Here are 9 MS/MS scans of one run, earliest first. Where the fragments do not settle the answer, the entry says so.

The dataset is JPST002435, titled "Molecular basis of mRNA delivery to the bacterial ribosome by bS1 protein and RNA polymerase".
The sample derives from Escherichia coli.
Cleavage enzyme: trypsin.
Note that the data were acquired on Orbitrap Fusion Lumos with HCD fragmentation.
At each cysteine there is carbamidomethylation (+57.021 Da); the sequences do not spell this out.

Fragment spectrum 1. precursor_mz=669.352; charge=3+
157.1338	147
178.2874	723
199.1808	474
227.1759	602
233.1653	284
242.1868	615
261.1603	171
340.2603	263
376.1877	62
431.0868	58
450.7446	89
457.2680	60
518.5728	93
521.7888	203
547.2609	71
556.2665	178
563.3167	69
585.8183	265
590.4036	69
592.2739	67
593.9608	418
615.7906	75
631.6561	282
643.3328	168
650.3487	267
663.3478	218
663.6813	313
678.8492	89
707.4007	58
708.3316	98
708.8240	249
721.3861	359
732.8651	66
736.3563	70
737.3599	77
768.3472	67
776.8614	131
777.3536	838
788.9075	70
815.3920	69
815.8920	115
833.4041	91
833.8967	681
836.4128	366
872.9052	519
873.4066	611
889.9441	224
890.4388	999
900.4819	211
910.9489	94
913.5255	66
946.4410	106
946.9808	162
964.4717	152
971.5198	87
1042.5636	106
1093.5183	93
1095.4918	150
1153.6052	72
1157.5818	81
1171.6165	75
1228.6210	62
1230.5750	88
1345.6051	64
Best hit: ILILHADHEQN[Deamidated]ASTSTVR
How sure: secure, 99%
Ions assigned:
a2	199.1808
b2	227.1759
b3	340.2603
b8²⁺	457.2680
b9²⁺	521.7888
y10²⁺	547.2609
y15³⁺	556.2665
y5	563.3167
b10²⁺	585.8183
b5	590.4036
y16³⁺	593.9608
y11²⁺	615.7906
y17³⁺	631.6561
b11²⁺	643.3328
y6	650.3487
prec-H2O³⁺	663.3478
prec-NH3³⁺	663.6813
b12²⁺	678.8492
y13²⁺	708.8240
y7	721.3861
y14-H2O²⁺	768.3472
y14²⁺	777.3536
y15²⁺	833.8967
y8	836.4128
y16²⁺	890.4388
b8	913.5255
y17²⁺	946.9808
y9	964.4717
b9	1042.5636
y10	1093.5183
b10-NH3	1153.6052
y11	1230.5750
y12	1345.6051

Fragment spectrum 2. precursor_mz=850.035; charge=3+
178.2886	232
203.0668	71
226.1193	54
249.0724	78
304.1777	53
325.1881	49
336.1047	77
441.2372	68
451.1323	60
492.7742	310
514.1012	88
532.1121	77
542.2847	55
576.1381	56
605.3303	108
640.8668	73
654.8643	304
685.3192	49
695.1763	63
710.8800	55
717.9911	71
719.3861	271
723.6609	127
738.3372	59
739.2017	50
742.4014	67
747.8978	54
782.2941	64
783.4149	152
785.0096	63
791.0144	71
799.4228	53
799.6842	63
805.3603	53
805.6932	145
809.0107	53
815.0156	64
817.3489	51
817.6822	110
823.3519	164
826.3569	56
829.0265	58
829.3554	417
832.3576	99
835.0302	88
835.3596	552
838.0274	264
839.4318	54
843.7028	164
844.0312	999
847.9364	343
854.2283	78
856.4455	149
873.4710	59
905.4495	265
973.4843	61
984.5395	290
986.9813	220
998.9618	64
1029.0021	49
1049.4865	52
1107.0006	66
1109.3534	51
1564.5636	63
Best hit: no reliable match

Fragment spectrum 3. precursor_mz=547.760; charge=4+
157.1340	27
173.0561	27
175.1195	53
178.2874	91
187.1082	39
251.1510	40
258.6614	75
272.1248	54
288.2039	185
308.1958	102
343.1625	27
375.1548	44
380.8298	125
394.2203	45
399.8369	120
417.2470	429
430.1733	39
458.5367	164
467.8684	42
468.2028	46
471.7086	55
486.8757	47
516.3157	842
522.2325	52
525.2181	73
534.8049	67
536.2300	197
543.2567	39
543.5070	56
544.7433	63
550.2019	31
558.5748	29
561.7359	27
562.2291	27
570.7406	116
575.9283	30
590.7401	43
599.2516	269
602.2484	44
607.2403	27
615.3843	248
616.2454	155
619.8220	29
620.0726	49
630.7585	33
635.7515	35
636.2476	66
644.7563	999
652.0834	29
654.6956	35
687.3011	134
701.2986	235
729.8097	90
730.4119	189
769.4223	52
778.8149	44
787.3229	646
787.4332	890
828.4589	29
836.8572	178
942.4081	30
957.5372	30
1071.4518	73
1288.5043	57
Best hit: LHVHDEN[Ammonia-loss]NECGIGDVVEIR
How sure: outside chance, 35%
Lower-ranked matches: LHVHDENN[Ammonia-loss]ECGIGDVVEIR, outside chance, 35%
The peaks do not settle the modification site.
Ions assigned under the best match:
int(GD)	173.0561
y1	175.1195
b2	251.1510
y4²⁺	258.6614
int(GDV)	272.1248
y2	288.2039
y5²⁺	308.1958
int(GIGD)	343.1625
y7²⁺	394.2203
y3	417.2470
b11³⁺	430.1733
b12³⁺	467.8684
b12³⁺ iso1	468.2028
b8²⁺	471.7086
b13³⁺	486.8757
y4	516.3157
b14³⁺	525.2181
b9²⁺	536.2300
prec-H2O⁴⁺	543.2567
prec-NH3⁴⁺	543.5070
b10-H2O²⁺	607.2403
y5	615.3843
b10²⁺	616.2454
b11-H2O²⁺	635.7515
b11-NH3²⁺	636.2476
b11²⁺	644.7563
b12²⁺	701.2986
b13²⁺	729.8097
y6	730.4119
y7-H2O	769.4223
b14-NH3²⁺	778.8149
b14²⁺	787.3229
y7	787.4332
b15²⁺	836.8572
b8	942.4081
y9	957.5372
b9	1071.4518
b11	1288.5043

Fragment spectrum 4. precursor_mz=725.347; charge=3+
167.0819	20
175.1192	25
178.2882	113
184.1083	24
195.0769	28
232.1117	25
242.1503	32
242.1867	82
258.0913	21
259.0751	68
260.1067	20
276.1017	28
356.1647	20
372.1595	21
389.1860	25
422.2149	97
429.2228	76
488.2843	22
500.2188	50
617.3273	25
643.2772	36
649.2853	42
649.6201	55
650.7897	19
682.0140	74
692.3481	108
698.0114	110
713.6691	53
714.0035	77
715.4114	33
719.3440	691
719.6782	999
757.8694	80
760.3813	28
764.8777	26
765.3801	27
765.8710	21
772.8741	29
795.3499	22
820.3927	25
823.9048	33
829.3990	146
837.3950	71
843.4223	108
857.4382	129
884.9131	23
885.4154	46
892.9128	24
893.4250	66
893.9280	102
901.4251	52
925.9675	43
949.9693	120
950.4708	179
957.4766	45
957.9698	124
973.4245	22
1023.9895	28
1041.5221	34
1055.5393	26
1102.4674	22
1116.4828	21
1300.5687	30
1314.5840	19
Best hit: QM[Oxidation]LQE[Methyl]MGREPTPEELAER
How sure: favoured, 70%
Lower-ranked matches: QM[Oxidation]LQEMGREPTPE[Methyl]ELAER, outside chance, 20%
The peaks do not settle the modification site.
Ions assigned under the best match:
y1	175.1192
int(LQ)	242.1503
b2-H2O	258.0913
b2-NH3	259.0751
b2	276.1017
b3-NH3	372.1595
b3	389.1860
y7²⁺	422.2149
y4	488.2843
b4-NH3	500.2188
y5	617.3273
b5-NH3	643.2772
y12²⁺	692.3481
prec-H2O³⁺	719.3440
prec-NH3³⁺	719.6782
y13²⁺	757.8694
y14-H2O²⁺	820.3927
y14²⁺	829.3990
y7	843.4223
y15-NH3²⁺	884.9131
y15-NH3²⁺ iso1	885.4154
y15²⁺	893.4250
y15²⁺ iso1	893.9280
y16²⁺	949.9693
y16²⁺ iso1	950.4708
y9	1041.5221
b9-NH3	1116.4828
b11-NH3	1314.5840

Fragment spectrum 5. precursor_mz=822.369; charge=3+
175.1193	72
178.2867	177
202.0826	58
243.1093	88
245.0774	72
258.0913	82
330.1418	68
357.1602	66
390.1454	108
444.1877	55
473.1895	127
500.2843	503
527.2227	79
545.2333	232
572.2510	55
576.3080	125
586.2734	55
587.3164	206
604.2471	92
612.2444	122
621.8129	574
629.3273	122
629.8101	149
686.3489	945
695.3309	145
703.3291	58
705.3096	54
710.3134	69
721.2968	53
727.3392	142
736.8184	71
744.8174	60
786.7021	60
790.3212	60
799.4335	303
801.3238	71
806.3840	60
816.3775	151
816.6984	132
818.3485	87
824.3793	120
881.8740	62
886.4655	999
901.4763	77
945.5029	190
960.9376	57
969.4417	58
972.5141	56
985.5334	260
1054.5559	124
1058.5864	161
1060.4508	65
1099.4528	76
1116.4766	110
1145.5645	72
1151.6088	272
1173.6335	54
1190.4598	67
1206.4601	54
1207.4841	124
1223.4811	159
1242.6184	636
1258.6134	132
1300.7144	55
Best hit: SNQNTCINQM[Dioxidation]PCVSLGEPVER
How sure: probable, 90%
Ions assigned:
y1	175.1193
b2	202.0826
int(NQ)	243.1093
int(PC)	258.0913
b3	330.1418
int(PCV)	357.1602
b4	444.1877
y4	500.2843
b5-H2O	527.2227
b5	545.2333
y11²⁺	621.8129
y5	629.3273
y6	686.3489
y12²⁺	703.3291
y7	799.4335
b7-NH3	801.3238
prec-NH3³⁺	816.6984
b7	818.3485
y14²⁺	824.3793
y8	886.4655
y16²⁺	960.9376
y9	985.5334
b9	1060.4508
y10	1145.5645
b10-NH3	1206.4601
b10	1223.4811
y11	1242.6184

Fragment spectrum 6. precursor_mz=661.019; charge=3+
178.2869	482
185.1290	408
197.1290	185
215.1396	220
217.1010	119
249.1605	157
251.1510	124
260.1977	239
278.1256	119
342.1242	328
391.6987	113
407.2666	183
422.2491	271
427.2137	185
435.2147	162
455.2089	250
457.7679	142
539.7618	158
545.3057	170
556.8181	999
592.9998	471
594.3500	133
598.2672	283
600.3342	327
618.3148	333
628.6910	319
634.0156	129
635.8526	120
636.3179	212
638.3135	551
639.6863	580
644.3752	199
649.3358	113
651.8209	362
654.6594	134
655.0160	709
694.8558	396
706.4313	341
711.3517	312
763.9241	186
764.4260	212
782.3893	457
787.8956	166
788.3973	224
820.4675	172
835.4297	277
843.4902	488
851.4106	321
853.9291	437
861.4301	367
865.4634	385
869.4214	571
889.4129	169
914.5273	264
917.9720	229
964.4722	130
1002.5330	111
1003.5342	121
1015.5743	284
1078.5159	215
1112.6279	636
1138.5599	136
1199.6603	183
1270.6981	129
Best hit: M[Oxidation]GHIE[Methyl]LASPTAHIWFLK
How sure: probable, 85%
Ions assigned:
int(LA)	185.1290
int(HI)	251.1510
y2	260.1977
b3-CH4SO	278.1256
b3	342.1242
b7²⁺	391.6987
y3	407.2666
y6²⁺	422.2491
a4	427.2137
b8²⁺	435.2147
b4	455.2089
y7²⁺	457.7679
y9²⁺	556.8181
y15³⁺	592.9998
b5	598.2672
y10²⁺	600.3342
y11²⁺	635.8526
b12²⁺	638.3135
prec-CH4SO³⁺	639.6863
prec-H2O³⁺	655.0160
b13²⁺	694.8558
y5	706.4313
b6	711.3517
y13²⁺	763.9241
y13²⁺ iso1	764.4260
b7	782.3893
b14²⁺	787.8956
b14²⁺ iso1	788.3973
y14²⁺	820.4675
y6	843.4902
b8-H2O	851.4106
b15²⁺	861.4301
b8	869.4214
y7	914.5273
b16²⁺	917.9720
y8	1015.5743
y9	1112.6279
b11	1138.5599
y10	1199.6603
y11	1270.6981

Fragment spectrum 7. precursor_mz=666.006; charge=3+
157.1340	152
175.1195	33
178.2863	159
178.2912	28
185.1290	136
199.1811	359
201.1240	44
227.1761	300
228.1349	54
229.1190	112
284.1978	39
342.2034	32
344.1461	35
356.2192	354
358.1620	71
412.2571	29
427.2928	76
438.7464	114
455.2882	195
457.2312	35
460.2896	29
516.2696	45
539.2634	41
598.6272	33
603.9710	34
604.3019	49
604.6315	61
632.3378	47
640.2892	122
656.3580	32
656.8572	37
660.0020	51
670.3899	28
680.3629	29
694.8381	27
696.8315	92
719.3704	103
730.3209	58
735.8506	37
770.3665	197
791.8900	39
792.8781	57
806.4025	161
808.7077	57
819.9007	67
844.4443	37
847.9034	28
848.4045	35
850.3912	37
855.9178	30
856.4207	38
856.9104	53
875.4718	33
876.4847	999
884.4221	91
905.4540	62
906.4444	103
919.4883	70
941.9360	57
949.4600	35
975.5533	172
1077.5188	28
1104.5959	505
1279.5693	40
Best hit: AIVQLEDGVQISSGDTLAR and an aluminium ion in place of three protons (+23.958 Da), position not fixed by the fragments
How sure: probable, 90%
Ions assigned:
a2	157.1340
y1	175.1195
b2	185.1290
b3	284.1978
b4	412.2571
y4	460.2896
y17³⁺	604.6315
y6	632.3378
prec-H2O³⁺	660.0020
y7	719.3704
y15²⁺	792.8781
y8	806.4025
y16-H2O²⁺	847.9034
y16-H2O²⁺ iso1	848.4045
b8	850.3912
y16²⁺	856.9104
y17²⁺	906.4444
y9	919.4883
b9	949.4600
b10	1077.5188

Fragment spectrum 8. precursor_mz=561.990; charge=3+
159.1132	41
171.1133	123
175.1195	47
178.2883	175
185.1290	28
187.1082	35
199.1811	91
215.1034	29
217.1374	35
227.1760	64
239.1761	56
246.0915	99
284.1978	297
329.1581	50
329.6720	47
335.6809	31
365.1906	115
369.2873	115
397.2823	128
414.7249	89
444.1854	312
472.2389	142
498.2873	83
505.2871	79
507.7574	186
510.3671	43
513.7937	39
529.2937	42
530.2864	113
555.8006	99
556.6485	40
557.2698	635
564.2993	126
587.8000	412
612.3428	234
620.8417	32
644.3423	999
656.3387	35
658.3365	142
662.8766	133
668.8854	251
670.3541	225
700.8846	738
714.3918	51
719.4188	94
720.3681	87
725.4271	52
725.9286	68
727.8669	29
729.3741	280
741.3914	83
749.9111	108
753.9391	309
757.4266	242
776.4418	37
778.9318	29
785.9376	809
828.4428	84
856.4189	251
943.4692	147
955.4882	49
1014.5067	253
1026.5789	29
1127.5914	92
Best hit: IGLLLDM[Oxidation]PLRDIE[Methyl]R
How sure: uncertain, 45%
Lower-ranked matches: IGLLLDM[Oxidation]PLR[Methyl]DIER, outside chance, 25%; IGLLLDM[Oxidation]PLRD[Methyl]IER, outside chance, 20%
The peaks do not settle the modification site.
Ions assigned under the best match:
b2	171.1133
y1	175.1195
b3	284.1978
a4	369.2873
b4	397.2823
y8-CH4SO²⁺	498.2873
y12³⁺	505.2871
b5	510.3671
y8²⁺	530.2864
y9-CH4SO²⁺	555.8006
y9²⁺	587.8000
y10-CH4SO²⁺	612.3428
y10²⁺	644.3423
y11-CH4SO²⁺	668.8854
y11²⁺	700.8846
y12-CH4SO²⁺	725.4271
y12-CH4SO²⁺ iso1	725.9286
y13-CH4SO²⁺	753.9391
y12²⁺	757.4266
y13²⁺	785.9376

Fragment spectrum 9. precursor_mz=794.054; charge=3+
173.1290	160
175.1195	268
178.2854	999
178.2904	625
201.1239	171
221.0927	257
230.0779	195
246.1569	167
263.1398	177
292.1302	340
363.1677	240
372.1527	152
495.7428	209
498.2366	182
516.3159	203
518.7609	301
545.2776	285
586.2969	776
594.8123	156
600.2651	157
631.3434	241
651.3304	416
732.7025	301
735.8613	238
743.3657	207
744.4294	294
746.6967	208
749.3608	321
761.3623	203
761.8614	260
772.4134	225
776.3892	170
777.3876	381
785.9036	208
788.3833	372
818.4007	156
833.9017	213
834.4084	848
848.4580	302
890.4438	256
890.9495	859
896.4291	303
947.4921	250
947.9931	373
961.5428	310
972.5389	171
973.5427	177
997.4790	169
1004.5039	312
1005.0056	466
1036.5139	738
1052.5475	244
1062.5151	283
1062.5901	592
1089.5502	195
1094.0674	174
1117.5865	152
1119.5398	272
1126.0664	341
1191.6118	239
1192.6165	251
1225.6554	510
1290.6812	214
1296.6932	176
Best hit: AANDDLLNSFW[Oxidation]LLDSEKGEAR
How sure: favoured, 70%
Ions assigned:
y1	175.1195
y2	246.1569
b4	372.1527
b6	600.2651
y11-H2O²⁺	651.3304
y19³⁺	746.6967
y7	776.3892
y13²⁺	777.3876
prec-NH3³⁺	788.3833
y14²⁺	834.4084
y15²⁺	890.9495
y16²⁺	947.4921
y16²⁺ iso1	947.9931
y9	1004.5039
y17²⁺	1005.0056
y18²⁺	1062.5151
y10	1117.5865
y19²⁺	1119.5398